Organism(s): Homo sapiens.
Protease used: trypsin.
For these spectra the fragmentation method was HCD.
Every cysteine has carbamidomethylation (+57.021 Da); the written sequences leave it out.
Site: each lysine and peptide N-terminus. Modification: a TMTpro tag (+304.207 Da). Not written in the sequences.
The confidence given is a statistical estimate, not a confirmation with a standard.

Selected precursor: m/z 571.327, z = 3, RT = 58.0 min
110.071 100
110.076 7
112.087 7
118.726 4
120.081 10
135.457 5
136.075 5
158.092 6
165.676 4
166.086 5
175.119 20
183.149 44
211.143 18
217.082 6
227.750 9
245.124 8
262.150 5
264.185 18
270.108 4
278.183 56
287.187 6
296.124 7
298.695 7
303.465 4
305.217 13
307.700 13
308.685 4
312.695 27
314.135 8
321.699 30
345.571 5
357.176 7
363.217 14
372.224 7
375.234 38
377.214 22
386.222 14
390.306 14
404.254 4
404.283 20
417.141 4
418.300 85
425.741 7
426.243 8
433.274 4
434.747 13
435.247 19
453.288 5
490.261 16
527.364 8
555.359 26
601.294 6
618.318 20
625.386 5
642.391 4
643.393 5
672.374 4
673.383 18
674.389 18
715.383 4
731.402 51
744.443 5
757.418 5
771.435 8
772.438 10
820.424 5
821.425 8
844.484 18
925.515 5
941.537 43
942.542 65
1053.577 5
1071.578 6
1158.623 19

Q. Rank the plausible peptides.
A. LHSEPILQDLSR (confidence 99%)

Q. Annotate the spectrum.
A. 110.07 imm(H); 112.09 imm(R-NH3); 158.09 y_1-NH3; 175.12 y_1; 183.15 PI-CO internal; 211.14 PI internal; 217.08 SE internal; 245.12 y_2-NH3; 262.15 y_2; 278.18 b_2²⁺; 296.12 SEP-H2O internal; 305.22 tag ion; 312.70 b_3-H2O²⁺; 314.14 SEP internal; 321.70 b_3²⁺; 357.18 LQD internal; 375.23 y_3; 377.21 b_4-H2O²⁺; 386.22 b_4²⁺; 390.31 a_1; 418.30 b_1; 425.74 b_5-H2O²⁺; 434.75 b_5²⁺; 490.26 y_4; 527.36 a_2; 555.36 b_2; 601.29 y_5-NH3; 618.32 y_5; 642.39 b_3; 731.40 y_6; 771.44 b_4; 844.48 y_7; 941.54 y_8; 1053.58 y_9-NH3

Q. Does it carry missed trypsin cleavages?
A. None were missed.

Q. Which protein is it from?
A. DNA-directed RNA polymerase, mitochondrial (POLRMT, O00411), residues 1174 to 1185.

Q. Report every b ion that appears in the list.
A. b1, b2, b3, b4 and b5.